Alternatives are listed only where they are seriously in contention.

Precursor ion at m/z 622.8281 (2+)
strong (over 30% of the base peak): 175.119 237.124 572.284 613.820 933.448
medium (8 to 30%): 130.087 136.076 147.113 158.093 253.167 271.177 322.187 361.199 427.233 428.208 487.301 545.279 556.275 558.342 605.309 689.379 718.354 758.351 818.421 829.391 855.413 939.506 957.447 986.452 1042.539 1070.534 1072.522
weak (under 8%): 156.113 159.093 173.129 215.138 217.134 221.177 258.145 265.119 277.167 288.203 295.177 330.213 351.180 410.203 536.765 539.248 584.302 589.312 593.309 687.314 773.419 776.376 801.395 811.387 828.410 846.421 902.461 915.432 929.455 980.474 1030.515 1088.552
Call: (ac)-LRDEMAAQLR (fairly confident, 90%)
PTMs: acetylation on the N-terminus; Chemical formula: C51H89N17O17S; Matched intensity: 57%; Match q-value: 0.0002; From protein: Lamin Dm0 (101743323, A0A8R1WPW6); Protein positions: 377-386
Fragment annotation: p-H2O 2+ = 613.820, y1 = 175.119, y8 = 933.448, b8 = 957.447, y6 = 689.379, y7 = 818.421, b7 = 829.391, y1-NH3 = 158.093, b6 = 758.351, y9 2+ = 545.279, a9 = 1042.539, y5 = 558.342, y9-NH3 = 1072.522, y2-NH3 = 271.177, b9 = 1070.534, b3 = 427.233, y4 = 487.301, b4 = 556.275, b4-NH3 = 539.248, y7-NH3 = 801.395, y9-NH3 2+ = 536.765, b2-NH3 = 295.177, a8 = 929.455, b5 = 687.314, y8-H2O = 915.432, y2 = 288.203, b7-H2O = 811.387, b3-NH3 = 410.203

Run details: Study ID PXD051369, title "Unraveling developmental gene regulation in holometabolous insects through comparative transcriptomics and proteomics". Taxonomy: Bombyx mori. Proteolytic enzyme: trypsin. MS instrument: Orbitrap Exploris 480 | fragmentation: HCD.